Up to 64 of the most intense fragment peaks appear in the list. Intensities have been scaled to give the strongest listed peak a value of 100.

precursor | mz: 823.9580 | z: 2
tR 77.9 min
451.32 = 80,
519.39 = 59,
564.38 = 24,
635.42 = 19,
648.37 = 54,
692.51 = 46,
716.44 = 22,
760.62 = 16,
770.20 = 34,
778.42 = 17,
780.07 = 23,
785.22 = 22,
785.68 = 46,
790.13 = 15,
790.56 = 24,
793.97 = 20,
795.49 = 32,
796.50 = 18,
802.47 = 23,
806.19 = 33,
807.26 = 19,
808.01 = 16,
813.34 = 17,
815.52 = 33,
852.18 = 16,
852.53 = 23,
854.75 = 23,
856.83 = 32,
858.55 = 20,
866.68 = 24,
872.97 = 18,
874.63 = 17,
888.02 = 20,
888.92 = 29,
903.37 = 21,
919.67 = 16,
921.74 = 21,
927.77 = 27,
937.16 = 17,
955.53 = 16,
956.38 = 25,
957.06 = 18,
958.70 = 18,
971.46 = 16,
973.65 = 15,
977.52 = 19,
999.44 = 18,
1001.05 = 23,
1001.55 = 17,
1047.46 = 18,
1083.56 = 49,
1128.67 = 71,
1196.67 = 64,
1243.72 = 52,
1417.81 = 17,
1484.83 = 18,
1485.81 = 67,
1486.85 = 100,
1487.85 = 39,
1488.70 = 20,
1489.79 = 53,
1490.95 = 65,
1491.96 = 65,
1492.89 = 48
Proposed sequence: [TMTpro]-VDEFC[Carbamidomethyl]GALK[TMTpro]
Match probability: 99%
Elemental formula: C61[13C]14H121N13[15N]4O21S
Error: +1.2 ppm
Intensity explained: 31%
Precursor neutral mass: 1645.901 Da
Assignments:
  451.32 y1
  1128.67 y7
  1196.67 b8
  519.39 b2
  648.37 b3
  1243.72 y8
  1083.56 b7
  692.51 y4
  795.49 b4
  564.38 y2
  852.53 y5
  635.42 y3
  796.50 b4 isotope
  955.53 b5

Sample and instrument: The specimen is from Macaca mulatta. Sample conditions: run type: fraction series; material: seminal fluid; mixed conditions: pre-THC, moderate THC, heavy THC and post-discontinuation samples plus pooled reference. The digestion used trypsin. Spectra from Orbitrap Fusion. Fragment tolerance: 0.5 m/z.